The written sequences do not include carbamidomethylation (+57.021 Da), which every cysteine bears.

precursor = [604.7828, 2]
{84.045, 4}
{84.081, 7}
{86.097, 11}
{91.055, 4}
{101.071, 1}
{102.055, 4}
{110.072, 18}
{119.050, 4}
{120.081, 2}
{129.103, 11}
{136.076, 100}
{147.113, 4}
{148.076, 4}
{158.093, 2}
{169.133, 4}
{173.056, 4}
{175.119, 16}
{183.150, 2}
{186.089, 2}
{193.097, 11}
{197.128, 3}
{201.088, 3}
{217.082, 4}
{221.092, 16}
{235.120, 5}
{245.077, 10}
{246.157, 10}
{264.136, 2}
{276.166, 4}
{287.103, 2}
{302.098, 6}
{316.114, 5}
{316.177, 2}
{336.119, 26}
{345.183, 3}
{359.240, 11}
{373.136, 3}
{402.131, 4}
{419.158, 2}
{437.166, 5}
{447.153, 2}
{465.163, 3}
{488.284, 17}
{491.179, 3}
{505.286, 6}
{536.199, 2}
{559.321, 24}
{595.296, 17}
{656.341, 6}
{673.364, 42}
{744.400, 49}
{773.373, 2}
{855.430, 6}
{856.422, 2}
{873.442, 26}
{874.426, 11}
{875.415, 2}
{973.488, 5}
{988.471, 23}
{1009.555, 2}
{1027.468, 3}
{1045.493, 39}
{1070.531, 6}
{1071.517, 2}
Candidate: YGDEANAEIAR, probability 0.99
Mods: none | Chemical formula: C50H77N15O20 | Mass error: +3.4 ppm | Explained intensity: 77% | Neutral mass: 1207.551 Da | Order not shown by the fragments: none
Annotated peaks:
{84.045, 4} <imm E-H2O>
{84.081, 7} <n/a>
{86.097, 11} <imm L/I>
{91.055, 4} <n/a>
{101.071, 1} <n/a>
{102.055, 4} <imm E>
{110.072, 18} <n/a>
{119.050, 4} <n/a>
{120.081, 2} <n/a>
{129.103, 11} <n/a>
{136.076, 100} <imm Y>
{147.113, 4} <n/a>
{148.076, 4} <n/a>
{158.093, 2} <y1-NH3>
{169.133, 4} <n/a>
{173.056, 4} <int(GD)>
{175.119, 16} <y1>
{183.150, 2} <n/a>
{186.089, 2} <int(AN)>
{193.097, 11} <a2>
{197.128, 3} <n/a>
{201.088, 3} <int(EA)>
{217.082, 4} <int(DE-CO)>
{221.092, 16} <b2>
{235.120, 5} <n/a>
{245.077, 10} <int(DE)>
{246.157, 10} <y2>
{264.136, 2} <n/a>
{276.166, 4} <n/a>
{287.103, 2} <n/a>
{302.098, 6} <int(GDE)>
{316.114, 5} <int(DEA)>
{316.177, 2} <n/a>
{336.119, 26} <b3>
{345.183, 3} <n/a>
{359.240, 11} <y3>
{373.136, 3} <int(GDEA)>
{402.131, 4} <n/a>
{419.158, 2} <n/a>
{437.166, 5} <a4>
{447.153, 2} <b4-H2O>
{465.163, 3} <b4>
{488.284, 17} <y4>
{491.179, 3} <n/a>
{505.286, 6} <n/a>
{536.199, 2} <b5>
{559.321, 24} <y5>
{595.296, 17} <n/a>
{656.341, 6} <y6-NH3>
{673.364, 42} <y6>
{744.400, 49} <y7>
{773.373, 2} <n/a>
{855.430, 6} <y8-H2O>
{856.422, 2} <y8-NH3>
{873.442, 26} <y8>
{874.426, 11} <n/a>
{875.415, 2} <n/a>
{973.488, 5} <n/a>
{988.471, 23} <y9>
{1009.555, 2} <n/a>
{1027.468, 3} <n/a>
{1045.493, 39} <y10>
{1070.531, 6} <n/a>
{1071.517, 2} <n/a>

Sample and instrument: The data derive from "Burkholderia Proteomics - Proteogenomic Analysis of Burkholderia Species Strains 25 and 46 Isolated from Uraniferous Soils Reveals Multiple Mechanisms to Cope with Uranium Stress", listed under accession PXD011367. The sample material stems from Burkholderia sp. H5.7(2011). Recorded for this sample: strain: SRS-46; genome: SAMN08567954; material: cells; treatment: untreated (no uranium); dose: 0 µM uranium; time: 1 day; medium: 4 M medium with 0.04% yeast extract. Proteolysis was carried out with trypsin. Source instrument: Q Exactive.